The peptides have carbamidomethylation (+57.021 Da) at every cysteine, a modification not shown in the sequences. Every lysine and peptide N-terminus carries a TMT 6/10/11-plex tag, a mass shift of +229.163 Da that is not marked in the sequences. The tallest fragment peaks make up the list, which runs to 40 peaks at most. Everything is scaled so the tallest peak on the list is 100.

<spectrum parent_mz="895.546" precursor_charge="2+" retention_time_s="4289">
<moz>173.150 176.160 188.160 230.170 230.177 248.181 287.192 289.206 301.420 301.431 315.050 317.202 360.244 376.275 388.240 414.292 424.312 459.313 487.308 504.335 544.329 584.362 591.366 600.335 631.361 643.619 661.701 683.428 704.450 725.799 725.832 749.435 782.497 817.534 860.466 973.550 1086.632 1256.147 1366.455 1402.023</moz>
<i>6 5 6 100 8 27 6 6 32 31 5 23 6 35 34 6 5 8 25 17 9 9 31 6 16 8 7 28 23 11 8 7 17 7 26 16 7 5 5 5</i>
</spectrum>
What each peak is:
230.170,intact tag
289.206,a1
317.202,b1
360.244,a2
376.275,y1
388.240,b2
459.313,a3
487.308,b3
504.335,y2
544.329,b4
591.366,y3
631.361,b5
704.450,y4
817.534,y5
860.466,b7
973.550,b8
1086.632,b9
Putative peptide: SAVGSTQLLLSQK
Probability correct: 0.99
Other possibilities: none
PTMs: only the fixed ones | Cleavages seen: 11 of 12 | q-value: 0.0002 | Source protein: Disks large-associated protein 3 (Dlgap3, Q6PFD5) | Location: 833-845 | Neutral mass: 1789.077 Da | Residues the ladder does not order: T6-Q7

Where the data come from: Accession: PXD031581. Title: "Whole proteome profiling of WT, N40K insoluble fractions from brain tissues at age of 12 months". Biological source: Mus musculus. Recorded for this sample: run type: fraction series; material: hippocampus; time: 12 months of age; extract: RIPA-insoluble fraction (8 M urea, 2% SDS); tmt mix: wild type and N40K transgenic; fraction: 25. Enzymatic digestion was performed using trypsin. Instrument: Q Exactive HF (fragmentation by HCD).